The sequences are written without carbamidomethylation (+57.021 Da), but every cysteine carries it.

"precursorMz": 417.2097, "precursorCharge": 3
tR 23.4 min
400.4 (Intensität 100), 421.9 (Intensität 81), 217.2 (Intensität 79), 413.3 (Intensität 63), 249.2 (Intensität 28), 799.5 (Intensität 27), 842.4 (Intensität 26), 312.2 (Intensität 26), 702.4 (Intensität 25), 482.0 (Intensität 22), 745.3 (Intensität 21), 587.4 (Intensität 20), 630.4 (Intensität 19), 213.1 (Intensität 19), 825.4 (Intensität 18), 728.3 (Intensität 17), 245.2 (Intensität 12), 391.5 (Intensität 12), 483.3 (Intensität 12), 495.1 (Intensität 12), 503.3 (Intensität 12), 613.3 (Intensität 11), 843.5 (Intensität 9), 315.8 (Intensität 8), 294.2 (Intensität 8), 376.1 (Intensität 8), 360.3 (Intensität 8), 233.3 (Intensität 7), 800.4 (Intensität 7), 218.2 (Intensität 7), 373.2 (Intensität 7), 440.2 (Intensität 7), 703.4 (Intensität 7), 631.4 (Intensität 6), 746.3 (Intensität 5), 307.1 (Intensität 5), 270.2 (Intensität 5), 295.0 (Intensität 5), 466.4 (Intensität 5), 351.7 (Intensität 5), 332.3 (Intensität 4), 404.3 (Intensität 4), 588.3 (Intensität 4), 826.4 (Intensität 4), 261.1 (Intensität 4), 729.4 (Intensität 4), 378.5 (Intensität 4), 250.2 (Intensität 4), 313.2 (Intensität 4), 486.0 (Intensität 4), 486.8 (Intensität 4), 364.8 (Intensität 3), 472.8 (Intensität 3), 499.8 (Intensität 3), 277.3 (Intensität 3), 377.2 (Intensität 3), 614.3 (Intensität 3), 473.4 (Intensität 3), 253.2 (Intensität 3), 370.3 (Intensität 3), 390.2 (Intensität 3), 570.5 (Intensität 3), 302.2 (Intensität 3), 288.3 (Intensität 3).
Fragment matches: 312.2 = y2; 483.3 = y3; 630.4 = y4; 315.8 = y4^2; 745.3 = y5; 373.2 = y5^2; 249.2 = y5^3; 842.4 = y6; 421.9 = y6^2; 503.3 = y7^2; 245.2 = b2; 253.2 = b4^2; 294.2 = y2-H2O; 613.3 = y4-NH3; 728.3 = y5-NH3; 825.4 = y6-NH3; 390.2 = b3-H2O; 217.2 = a2; 614.3 = y4-NH3 isotope; 631.4 = y4 isotope; 729.4 = y5-NH3 isotope; 746.3 = y5 isotope; 826.4 = y6-NH3 isotope; 843.5 = y6 isotope
Possible identities:
1) MLYPDFK[+43.0058]HR (prob. 90%)
Theoretical neutral mass: 1248.6074 Da | Precursor error: -0.1 ppm | Bond coverage: 6 of 8 | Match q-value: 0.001 | Protein: Myosin-3 (myo-3, P12844) | Protein positions: 725-733 | Neutral mass: 1248.607 Da | Stretches of unproven order: M1-L2, H8-R9

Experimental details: This one is from Caenorhabditis elegans. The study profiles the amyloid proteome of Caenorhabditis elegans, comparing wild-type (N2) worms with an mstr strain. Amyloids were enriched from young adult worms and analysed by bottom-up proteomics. Conditions of this sample: strain: N2; genotype: wild type; material: whole worms; time: young adult; extract: amyloid enrichment (water-recovered, NaCl-precipitated insoluble fraction). Cleaved with trypsin. Recorded with HCD fragmentation (instrument: Orbitrap Fusion Lumos). Expect fragment mass errors of up to 0.5 m/z.